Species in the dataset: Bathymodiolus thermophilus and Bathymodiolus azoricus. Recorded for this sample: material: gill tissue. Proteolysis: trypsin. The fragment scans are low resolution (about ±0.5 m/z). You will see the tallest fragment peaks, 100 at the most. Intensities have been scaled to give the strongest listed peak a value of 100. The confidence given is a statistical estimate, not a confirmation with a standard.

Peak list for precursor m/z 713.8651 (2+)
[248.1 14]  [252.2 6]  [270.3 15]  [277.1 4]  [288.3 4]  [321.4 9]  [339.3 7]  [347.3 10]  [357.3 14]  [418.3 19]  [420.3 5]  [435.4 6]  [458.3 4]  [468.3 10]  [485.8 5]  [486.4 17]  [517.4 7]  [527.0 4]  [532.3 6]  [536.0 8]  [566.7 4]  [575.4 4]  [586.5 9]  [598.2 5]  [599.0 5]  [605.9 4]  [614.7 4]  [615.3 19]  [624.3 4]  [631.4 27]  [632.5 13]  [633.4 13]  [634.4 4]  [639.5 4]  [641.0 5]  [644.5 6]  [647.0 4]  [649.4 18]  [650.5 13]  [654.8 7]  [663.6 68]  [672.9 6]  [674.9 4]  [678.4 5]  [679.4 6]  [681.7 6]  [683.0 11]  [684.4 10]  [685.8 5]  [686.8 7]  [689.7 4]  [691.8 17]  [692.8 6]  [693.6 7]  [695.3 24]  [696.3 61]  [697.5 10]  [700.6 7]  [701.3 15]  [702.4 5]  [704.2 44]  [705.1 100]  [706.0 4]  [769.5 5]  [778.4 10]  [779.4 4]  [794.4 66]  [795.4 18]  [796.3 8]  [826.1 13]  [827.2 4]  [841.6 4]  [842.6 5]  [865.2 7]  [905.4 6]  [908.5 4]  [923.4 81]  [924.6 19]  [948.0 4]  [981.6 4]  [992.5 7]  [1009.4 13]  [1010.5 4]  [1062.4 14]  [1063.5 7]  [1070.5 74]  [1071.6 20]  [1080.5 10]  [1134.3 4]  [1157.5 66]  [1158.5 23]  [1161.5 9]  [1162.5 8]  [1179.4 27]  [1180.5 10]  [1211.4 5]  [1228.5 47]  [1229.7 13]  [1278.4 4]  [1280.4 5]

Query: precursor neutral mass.
The expression (m/z − 1.00728) × 2 evaluates to 1425.716 Da.

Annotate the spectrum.
248.1 [y2] | 418.3 [y4] | 517.4 [y5] | 631.4 [y6] | 794.4 [y7] | 923.4 [y8] | 1070.5 [y9] | 1157.5 [y10] | 1228.5 [y11] | 663.6 [y12++] | 796.3 [b7] | 1009.4 [b9] | 1080.5 [b10] | 1179.4 [b11] | 905.4 [y8-H2O] | 778.4 [b7-H2O] | 1062.4 [b10-H2O] | 1161.5 [b11-H2O] | 705.1 [p-H2O++] | 632.5 [y6 M+1] | 779.4 [b7-H2O M+1] | 795.4 [y7 M+1] | 924.6 [y8 M+1] | 1010.5 [b9 M+1] | 1071.6 [y9 M+1] | 1158.5 [y10 M+1] | 1162.5 [b11-H2O M+1] | 1180.5 [b11 M+1] | 1229.7 [y11 M+1]

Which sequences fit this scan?
* TPASFEYNVAVTK, 0.99

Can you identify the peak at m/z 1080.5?
The ion observed at m/z 1080.5 is b10. It represents the first 10 residues (TPASFEYNVA), charge 1+.

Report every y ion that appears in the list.
y2, y4, y5, y6, y7, y8, y9, y10, y11 and y12.